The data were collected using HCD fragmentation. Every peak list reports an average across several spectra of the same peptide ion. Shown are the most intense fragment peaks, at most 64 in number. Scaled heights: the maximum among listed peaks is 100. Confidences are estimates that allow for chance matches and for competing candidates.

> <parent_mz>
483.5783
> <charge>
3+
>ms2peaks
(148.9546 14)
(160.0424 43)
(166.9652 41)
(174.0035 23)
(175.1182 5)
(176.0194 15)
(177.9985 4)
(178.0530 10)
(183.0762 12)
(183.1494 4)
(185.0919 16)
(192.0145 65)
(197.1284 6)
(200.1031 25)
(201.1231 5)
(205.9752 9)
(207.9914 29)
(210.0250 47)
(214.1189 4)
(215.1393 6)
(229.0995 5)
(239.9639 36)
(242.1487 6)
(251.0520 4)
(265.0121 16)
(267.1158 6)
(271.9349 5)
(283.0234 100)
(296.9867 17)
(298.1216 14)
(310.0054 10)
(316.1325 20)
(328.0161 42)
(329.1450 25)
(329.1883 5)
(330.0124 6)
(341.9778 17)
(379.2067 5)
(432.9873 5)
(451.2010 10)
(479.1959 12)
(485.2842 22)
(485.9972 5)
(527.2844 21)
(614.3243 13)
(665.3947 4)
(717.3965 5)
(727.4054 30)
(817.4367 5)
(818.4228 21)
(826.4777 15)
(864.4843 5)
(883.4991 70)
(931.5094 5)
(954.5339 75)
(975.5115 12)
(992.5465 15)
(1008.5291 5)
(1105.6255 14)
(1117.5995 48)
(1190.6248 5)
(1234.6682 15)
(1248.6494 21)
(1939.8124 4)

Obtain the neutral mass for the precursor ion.
1447.713 Da. Working: subtract the proton mass 1.00728 from the m/z, then multiply by 3.

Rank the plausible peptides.
#1 SPM(+15.99)YAGVIEGVGPR [near certain, 98%]

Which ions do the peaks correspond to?
954.5339 is y(10), 883.4991 is y(9), 1117.5995 is y(11), 727.4054 is y(7), 485.2842 is y(5), 185.0919 is b(2), 826.4777 is y(8), 614.3243 is y(6), 479.1959 is internal PM(+15.99)YA, 175.1182 is y(1), 214.1189 is internal GVG

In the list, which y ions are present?
y1, y5, y6, y7, y8, y9, y10 and y11.

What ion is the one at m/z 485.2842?
Peak at m/z 485.2842, assigned y(5): the last 5 residues (GVGPR), charge 1+.